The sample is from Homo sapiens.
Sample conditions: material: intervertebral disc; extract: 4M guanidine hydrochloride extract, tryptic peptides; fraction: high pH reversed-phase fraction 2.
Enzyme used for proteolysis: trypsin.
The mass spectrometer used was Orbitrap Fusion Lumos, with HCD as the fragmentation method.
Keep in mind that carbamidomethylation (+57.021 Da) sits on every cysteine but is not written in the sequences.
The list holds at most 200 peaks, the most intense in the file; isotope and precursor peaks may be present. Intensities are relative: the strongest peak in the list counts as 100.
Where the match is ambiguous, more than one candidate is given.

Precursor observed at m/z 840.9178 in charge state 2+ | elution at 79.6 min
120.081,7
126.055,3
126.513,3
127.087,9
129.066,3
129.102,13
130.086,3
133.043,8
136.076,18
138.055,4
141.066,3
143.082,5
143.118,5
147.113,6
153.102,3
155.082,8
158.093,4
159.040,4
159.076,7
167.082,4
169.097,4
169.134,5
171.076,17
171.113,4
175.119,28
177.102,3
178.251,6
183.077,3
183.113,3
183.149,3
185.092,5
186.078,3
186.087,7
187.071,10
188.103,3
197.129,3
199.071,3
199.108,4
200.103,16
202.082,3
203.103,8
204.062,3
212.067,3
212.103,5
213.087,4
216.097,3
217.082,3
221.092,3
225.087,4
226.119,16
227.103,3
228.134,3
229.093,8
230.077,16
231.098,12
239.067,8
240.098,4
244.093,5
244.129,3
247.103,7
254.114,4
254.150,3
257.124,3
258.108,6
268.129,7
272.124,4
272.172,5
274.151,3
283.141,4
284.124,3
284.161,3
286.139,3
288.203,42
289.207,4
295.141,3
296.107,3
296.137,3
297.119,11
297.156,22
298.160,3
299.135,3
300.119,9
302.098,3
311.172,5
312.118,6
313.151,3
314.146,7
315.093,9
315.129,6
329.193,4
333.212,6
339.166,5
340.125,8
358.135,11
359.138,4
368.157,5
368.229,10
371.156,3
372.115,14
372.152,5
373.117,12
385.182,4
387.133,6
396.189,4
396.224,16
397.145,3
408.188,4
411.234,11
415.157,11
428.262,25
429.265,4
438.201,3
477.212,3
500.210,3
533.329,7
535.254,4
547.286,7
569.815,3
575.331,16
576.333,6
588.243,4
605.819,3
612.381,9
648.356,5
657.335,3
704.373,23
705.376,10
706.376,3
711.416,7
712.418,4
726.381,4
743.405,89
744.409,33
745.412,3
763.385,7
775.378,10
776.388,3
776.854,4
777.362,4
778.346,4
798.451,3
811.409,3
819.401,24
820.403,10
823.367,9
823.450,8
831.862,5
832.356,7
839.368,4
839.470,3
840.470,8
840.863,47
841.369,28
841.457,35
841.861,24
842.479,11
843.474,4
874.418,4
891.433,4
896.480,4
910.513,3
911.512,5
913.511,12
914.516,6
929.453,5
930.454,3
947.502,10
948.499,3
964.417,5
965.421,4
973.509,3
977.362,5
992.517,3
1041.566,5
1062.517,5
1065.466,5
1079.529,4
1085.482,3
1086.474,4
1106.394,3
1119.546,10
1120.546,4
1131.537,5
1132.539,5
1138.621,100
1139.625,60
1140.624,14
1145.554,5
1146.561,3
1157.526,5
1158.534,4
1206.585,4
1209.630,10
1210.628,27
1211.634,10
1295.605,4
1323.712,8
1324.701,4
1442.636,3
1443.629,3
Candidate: [Carbamyl]-DAQGQPQAVPVSGDLR
Confidence in the match: medium
Assignments: y(1)-NH3 (158.093), b(1) (159.040), y(1) (175.119), a(2) (202.082), b(2)-H2O (212.067), int VSG-H2O (226.119), b(2) (230.077), int VSG (244.129), int AQG (257.124), int GQP (283.141), int PVS (284.161), int GDL (286.139), y(2) (288.203), y(2) M+1 (289.207), int PQA (297.156), int PQA M+1 (298.160), int QGQ (314.146), b(3)-H2O (340.125), b(3) (358.135), b(3) M+1 (359.138), int AQGQ (385.182), int PQAV (396.224), b(4)-H2O (397.145), b(4) (415.157), y(5) (547.286), y(11) 2+ (569.815), y(14) 2+ (726.381), y(7) (743.405), y(7) M+1 (744.409), y(7) M+2 (745.412), y(9)-NH3 (896.480), y(9) (913.511), y(9) M+1 (914.516), y(10) (1041.566), y(11) (1138.621), y(11) M+1 (1139.625), y(11) M+2 (1140.624), y(13) (1323.712)